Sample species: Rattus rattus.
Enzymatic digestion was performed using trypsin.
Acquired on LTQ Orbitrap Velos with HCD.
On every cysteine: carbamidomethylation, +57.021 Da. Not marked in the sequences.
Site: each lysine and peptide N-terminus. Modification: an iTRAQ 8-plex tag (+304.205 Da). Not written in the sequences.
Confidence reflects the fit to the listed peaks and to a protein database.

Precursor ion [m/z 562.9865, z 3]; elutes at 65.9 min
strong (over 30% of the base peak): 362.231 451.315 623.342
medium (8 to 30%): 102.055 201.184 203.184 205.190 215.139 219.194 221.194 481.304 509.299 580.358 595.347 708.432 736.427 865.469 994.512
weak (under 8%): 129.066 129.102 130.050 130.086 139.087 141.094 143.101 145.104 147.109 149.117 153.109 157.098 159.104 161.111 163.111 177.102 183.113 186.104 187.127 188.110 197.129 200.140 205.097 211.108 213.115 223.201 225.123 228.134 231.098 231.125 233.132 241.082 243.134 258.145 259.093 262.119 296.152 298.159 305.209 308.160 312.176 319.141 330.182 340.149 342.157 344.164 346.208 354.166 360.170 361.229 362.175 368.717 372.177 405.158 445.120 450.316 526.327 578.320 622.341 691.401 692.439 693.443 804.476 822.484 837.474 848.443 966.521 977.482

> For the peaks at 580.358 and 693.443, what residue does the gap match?
Subtraction gives 113.085, which matches the residue mass of leucine or isoleucine (L/I) (113.084).

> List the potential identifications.
GFNLEELEK, probability 0.99

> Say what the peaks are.
* 451.315 = y1
* 580.358 = y2
* 693.443 = y3
* 822.484 = y4
* 362.231 = b1
* 509.299 = b2
* 623.342 = b3
* 736.427 = b4
* 865.469 = b5
* 994.512 = b6
* 804.476 = y4-H2O
* 848.443 = b5-NH3
* 977.482 = b6-NH3
* 481.304 = a2
* 595.347 = a3
* 708.432 = a4
* 837.474 = a5
* 966.521 = a6
* 200.140 = int(NL-CO)
* 215.139 = int(LE-CO)
* 225.123 = int(LE-H2O)
* 228.134 = int(NL)
* 231.098 = int(EE-CO)
* 241.082 = int(EE-H2O)
* 243.134 = int(LE)
* 259.093 = int(EE)
* 262.119 = int(FN)
* 354.166 = int(LEE-H2O)
* 372.177 = int(LEE)
* 102.055 = E immonium
* 305.209 = cleaved tag

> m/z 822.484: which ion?
The identity of the m/z 822.484 peak is y4: the last 4 residues (ELEK), charge 1+.

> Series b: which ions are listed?
b1, b2, b3, b4, b5 and b6.